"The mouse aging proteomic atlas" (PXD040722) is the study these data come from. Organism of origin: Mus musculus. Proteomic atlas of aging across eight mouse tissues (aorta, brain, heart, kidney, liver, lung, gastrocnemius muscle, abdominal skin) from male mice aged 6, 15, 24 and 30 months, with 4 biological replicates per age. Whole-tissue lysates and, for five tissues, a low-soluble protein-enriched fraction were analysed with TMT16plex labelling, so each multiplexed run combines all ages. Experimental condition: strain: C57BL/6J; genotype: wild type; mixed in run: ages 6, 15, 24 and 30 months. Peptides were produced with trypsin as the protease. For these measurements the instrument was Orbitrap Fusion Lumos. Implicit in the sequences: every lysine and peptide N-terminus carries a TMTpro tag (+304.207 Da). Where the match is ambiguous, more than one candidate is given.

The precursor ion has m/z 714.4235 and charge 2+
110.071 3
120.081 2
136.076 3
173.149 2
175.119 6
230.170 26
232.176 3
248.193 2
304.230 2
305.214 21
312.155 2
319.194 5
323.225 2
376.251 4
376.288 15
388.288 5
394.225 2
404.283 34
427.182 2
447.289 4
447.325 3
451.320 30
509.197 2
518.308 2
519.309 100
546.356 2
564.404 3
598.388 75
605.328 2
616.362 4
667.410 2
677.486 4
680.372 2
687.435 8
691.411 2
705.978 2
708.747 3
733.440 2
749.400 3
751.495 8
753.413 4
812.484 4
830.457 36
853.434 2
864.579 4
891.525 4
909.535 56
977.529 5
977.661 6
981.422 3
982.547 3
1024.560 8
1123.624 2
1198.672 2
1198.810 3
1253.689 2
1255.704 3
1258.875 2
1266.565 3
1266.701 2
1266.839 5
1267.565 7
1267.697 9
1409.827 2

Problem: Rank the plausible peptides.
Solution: VDPVN(deam)FK - 95%

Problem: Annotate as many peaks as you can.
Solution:
| m/z | ion |
|---|---|
| 451.32 | y1 |
| 598.39 | y2 |
| 812.48 | y4 |
| 909.54 | y5 |
| 1024.56 | y6 |
| 404.28 | b1 |
| 519.31 | b2 |
| 616.36 | b3 |
| 830.46 | b5 |
| 977.53 | b6 |
| 376.29 | a1 |
| 312.16 | internal DPV |
| 427.18 | internal DPVN(deam) |
| 120.08 | imm(F) |
| 305.21 | cleaved tag |